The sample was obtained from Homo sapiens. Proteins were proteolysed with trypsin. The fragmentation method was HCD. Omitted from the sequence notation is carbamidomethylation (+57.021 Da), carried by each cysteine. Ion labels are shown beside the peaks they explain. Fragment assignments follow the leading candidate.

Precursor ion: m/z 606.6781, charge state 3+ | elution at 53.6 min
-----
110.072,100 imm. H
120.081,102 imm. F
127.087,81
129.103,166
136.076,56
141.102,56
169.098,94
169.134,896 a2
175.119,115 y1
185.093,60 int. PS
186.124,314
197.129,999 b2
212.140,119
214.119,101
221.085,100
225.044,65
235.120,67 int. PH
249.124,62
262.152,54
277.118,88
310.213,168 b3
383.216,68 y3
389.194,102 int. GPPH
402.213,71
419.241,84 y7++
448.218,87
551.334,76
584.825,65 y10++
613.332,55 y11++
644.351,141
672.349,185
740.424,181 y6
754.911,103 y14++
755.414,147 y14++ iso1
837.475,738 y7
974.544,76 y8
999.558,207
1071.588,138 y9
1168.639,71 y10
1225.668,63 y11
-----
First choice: PVLPSVGPPHPPFLHAR (99%)
Chemical formula: C87H132N24O19 | Precursor mass error: +1.3 ppm | Share of listed intensity explained: 67% | Bond coverage: 10 of 16 | Taxon: Homo sapiens